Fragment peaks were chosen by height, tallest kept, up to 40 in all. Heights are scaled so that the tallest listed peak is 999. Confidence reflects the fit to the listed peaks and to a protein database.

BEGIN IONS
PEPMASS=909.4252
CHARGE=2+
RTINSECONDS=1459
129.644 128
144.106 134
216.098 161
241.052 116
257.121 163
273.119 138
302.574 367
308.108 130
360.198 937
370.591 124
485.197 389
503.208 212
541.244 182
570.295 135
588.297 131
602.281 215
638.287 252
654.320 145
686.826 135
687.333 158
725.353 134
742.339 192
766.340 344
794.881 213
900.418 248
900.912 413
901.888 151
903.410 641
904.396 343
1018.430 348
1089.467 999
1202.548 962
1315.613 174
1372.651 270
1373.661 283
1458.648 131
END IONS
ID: ETSQGIIADHQYDGQR (0.99)
Calculated mass: 1816.8340 Da | Mass error: +1.0 ppm | Intensity explained: 71% | Backbone bonds with an ion: 9 of 15 | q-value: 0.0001 | Neutral mass: 1816.836 Da
Matched peaks:
- y9, 1089.467
- y10, 1202.548
- y3, 360.198
- y7, 903.410
- p-NH3²⁺, 900.912
- b5-H2O, 485.197
- y8, 1018.430
- y6, 766.340
- y12 M+1, 1373.661
- y12, 1372.651
- y5, 638.287
- p-H2O²⁺, 900.418
- b5, 503.208
- y13-NH3²⁺, 742.339
- internal-SQ, 216.098
- y12²⁺ M+1, 687.333
- internal-SQG, 273.119
- y12²⁺, 686.826
- b13, 1458.648

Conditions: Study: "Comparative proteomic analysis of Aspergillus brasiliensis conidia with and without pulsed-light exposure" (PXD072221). Material from Aspergillus brasiliensis CBS 101740 was analysed. Sample conditions: strain: CBS 101740; material: conidia; treatment: pulsed light; dose: 1.24 J/cm2. Digest: trypsin. Instrument | Q Exactive HF.